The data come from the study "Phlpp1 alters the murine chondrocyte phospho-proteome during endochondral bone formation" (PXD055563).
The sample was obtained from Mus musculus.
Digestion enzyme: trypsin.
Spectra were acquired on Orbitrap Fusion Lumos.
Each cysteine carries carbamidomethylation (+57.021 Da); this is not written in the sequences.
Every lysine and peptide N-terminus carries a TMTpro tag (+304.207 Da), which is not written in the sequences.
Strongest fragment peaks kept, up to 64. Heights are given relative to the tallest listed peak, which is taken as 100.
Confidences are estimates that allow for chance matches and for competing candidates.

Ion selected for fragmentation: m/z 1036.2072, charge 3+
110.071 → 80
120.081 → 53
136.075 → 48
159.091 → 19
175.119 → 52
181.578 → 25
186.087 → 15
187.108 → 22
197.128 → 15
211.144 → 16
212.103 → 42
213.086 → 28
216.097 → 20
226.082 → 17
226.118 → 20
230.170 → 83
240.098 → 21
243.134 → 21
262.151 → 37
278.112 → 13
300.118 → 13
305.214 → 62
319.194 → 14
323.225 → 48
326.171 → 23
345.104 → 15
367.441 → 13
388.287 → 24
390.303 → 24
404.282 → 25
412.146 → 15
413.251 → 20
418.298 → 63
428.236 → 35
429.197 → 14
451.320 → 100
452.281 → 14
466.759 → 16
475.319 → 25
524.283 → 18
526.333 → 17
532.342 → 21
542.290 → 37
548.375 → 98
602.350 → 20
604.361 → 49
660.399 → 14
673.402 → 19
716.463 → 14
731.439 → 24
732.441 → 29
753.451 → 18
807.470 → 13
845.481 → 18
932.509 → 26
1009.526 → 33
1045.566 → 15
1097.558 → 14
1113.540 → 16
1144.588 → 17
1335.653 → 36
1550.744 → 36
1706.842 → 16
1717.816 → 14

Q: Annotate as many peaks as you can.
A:
  175.119 y1 +R
  524.283 y4 +SYV
  1009.526 y9
  1335.653 y11 +YY
  1550.744 y13 +SQ
  418.298 b1 +I
  532.342 b2 +N
  660.399 b3 +Q
  731.439 b4 +A
  845.481 b5 +N
  932.509 b6 +S
  1144.588 b8 +PD
  390.303 a1
  300.118 int. SPD
  326.171 int. PDL
  136.075 immonium Y
  305.214 intact tag

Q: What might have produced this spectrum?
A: INQANSPDLLSVSQYYSGELVSYVR
Chance of being right: 99%